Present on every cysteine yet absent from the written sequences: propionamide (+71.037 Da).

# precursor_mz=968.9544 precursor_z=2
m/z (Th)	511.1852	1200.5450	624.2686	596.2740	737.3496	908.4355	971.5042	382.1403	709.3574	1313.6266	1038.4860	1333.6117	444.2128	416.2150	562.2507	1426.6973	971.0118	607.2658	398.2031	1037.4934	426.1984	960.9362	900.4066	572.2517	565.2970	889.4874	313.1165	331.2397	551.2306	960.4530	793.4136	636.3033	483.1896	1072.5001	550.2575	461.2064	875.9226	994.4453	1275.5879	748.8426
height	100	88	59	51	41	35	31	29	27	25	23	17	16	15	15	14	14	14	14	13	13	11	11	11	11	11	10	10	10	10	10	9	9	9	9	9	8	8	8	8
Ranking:
- YW(diox)ELIYEDSM(ox)DLIAK (90%)
Elemental formula: C88H129N17O30S
Calculated mass: 1935.8812 Da
Mass error: +6.7 ppm
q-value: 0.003
Organism: Homo sapiens
Peak identities: 331.24 y3 | 793.41 y7 | 908.44 y8 | 1037.49 y9 | 1200.55 y10 | 1313.63 y11 | 1426.70 y12 | 382.14 b2 | 511.19 b3 | 624.27 b4 | 737.35 b5 | 900.41 b6 | 483.19 a3 | 596.27 a4 | 709.36 a5 | 960.45 precursor-NH3++ | 461.21 internal W(diox)EL

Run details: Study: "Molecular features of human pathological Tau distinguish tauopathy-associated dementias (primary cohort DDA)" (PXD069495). Species: Homo sapiens. Experimental condition: material: cerebral cortex; clinical group: chronic traumatic encephalopathy; extract: sarkosyl-insoluble fraction. Cleavage enzyme: trypsin. MS used: timsTOF Pro.